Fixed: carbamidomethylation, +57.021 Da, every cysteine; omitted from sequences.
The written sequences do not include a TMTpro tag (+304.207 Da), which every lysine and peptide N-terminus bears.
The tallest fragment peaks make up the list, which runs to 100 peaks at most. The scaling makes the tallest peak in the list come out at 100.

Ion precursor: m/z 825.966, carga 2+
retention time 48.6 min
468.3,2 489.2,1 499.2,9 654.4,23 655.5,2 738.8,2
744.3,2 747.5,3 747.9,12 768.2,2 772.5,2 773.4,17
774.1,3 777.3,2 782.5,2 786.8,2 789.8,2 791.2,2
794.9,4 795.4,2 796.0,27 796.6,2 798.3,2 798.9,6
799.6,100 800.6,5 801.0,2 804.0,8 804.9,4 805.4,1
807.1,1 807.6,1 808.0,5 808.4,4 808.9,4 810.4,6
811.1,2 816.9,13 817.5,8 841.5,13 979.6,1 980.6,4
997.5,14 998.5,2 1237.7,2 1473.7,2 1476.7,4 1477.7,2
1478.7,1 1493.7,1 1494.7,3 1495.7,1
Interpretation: YADRPGVVGTVGR (0.99)
Modifications: only the fixed ones; Bond coverage: 5 of 12; Protein: D-3-phosphoglycerate dehydrogenase (KY5_5674, A0A291QGG2); Species: Streptomyces formicae; Precursor neutral mass: 1649.917 Da; Order not shown by the fragments: Y1-D3, G6-V8, G9-G12
Explained peaks:
489.2,y5
499.2,y10^2
654.4,b3
655.5,b3 iso1
744.3,y8
810.4,b4
816.9,precursor-18^2
841.5,y9
980.6,y10-17
997.5,y10
998.5,y10 iso1
1476.7,b12
1477.7,b12 iso1

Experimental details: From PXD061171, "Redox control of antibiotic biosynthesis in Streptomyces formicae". Sample origin: Streptomyces formicae. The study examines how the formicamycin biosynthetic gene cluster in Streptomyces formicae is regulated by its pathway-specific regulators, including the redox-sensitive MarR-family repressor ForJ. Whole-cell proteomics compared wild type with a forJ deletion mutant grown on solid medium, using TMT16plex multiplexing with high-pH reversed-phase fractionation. The sample: material: whole-cell biomass; medium: SFM agar; time: 5 days growth. Digestion protease: trypsin. For these measurements the instrument was Orbitrap Eclipse and fragmentation was done by CID. Fragments were measured at unit resolution, so match them within 0.5 m/z.